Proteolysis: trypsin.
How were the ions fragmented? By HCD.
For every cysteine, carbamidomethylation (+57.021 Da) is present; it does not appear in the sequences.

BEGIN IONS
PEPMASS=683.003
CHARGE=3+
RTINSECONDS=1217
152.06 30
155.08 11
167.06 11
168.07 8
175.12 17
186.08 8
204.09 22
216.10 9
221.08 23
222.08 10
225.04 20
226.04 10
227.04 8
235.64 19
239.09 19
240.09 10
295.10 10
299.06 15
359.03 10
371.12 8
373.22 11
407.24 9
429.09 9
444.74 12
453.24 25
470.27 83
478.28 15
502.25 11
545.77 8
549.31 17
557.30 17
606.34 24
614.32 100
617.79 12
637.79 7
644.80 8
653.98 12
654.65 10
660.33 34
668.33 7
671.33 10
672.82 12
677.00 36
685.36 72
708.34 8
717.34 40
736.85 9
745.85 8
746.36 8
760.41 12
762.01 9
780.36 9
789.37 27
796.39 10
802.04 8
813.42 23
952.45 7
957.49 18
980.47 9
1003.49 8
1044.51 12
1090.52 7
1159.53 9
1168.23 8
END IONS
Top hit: GLVHAAGPGQDSGSQAGSPPTR (confidence 99%)
Modifications: none; Explained intensity: 64%; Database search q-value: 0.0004; Precursor neutral mass: 2045.987 Da; Order not shown by the fragments: G1-H4, P8-G9, G13-S14, P20-T21
Peak labels: [(155.08, "int(GP)"), (175.12, "y1"), (216.10, "int(SQ)"), (235.64, "y4(2+)"), (373.22, "y3"), (407.24, "b4"), (444.74, "b10(2+)"), (453.24, "y4-17"), (470.27, "y4"), (478.28, "b5"), (502.25, "b11(2+)"), (545.77, "b12(2+)"), (549.31, "b6"), (557.30, "y5"), (606.34, "b7"), (614.32, "y6"), (617.79, "b14(2+)"), (677.00, "precursor-18(3+)"), (685.36, "y7"), (708.34, "b16-18(2+)"), (717.34, "b16(2+)"), (736.85, "b17-18(2+)"), (745.85, "b17(2+)"), (746.36, "b17(2+) 13C"), (760.41, "b9"), (780.36, "b18-18(2+)"), (789.37, "b18(2+)"), (796.39, "y8-17"), (813.42, "y8"), (1003.49, "b11"), (1044.51, "y11"), (1090.52, "b12"), (1159.53, "y12")]